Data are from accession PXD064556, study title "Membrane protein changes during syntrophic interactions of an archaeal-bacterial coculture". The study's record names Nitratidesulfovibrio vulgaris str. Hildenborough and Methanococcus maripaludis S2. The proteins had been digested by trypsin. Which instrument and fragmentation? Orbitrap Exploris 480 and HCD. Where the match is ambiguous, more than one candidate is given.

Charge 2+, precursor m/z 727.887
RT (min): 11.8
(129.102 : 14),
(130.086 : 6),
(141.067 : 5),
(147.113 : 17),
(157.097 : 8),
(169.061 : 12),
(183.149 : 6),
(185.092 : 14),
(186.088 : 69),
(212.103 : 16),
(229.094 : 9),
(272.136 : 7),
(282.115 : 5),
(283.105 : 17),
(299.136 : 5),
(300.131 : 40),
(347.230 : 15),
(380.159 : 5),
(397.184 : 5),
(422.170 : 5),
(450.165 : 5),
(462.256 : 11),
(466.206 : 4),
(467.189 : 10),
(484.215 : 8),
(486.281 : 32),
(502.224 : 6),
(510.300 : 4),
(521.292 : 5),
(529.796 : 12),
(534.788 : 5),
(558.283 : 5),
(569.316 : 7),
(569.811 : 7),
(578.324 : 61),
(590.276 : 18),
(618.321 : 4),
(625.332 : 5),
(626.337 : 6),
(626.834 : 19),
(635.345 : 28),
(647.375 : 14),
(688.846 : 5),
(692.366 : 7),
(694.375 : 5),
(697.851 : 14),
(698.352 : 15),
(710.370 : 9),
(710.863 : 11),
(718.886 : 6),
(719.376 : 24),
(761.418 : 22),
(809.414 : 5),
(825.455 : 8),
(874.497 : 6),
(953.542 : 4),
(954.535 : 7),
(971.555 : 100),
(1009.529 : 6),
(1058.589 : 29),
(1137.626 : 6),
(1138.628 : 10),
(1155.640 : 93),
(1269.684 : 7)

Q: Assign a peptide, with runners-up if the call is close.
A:
- ANNPSPINGKDSLK, secure, 99%

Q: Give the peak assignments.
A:
y1	147.11
y3	347.23
y4	462.26
y6	647.38
y7	761.42
y8	874.50
y9	971.56
y9^2	486.28
y10	1058.59
y10^2	529.80
y11	1155.64
y11^2	578.32
y12	1269.68
y12^2	635.35
y13^2	692.37
b2	186.09
b3	300.13
b4	397.18
b5	484.22
y1-H2O	129.10
y1-NH3	130.09
y9-H2O	953.54
y9-NH3	954.54
y11-H2O	1137.63
y11-H2O^2	569.32
y11-NH3^2	569.81
y12-H2O^2	626.34
y12-NH3^2	626.83
b2-NH3	169.06
b3-NH3	283.11
b4-NH3	380.16
b5-H2O	466.21
b5-NH3	467.19
a3	272.14
precursor-H2O^2	718.89
precursor-NH3^2	719.38
int(PS-CO)	157.10
int(PS)	185.09
int(NP)	212.10
int(NN)	229.09
int(NPS)	299.14
int(PINGKD)	625.33

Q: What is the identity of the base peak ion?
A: m/z 971.555 = y9; the last 9 residues (PINGKDSLK), charge 1+.

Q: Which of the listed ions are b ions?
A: b2, b3, b4 and b5.

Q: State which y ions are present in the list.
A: y1, y3, y4, y6, y7, y8, y9, y10, y11, y12 and y13.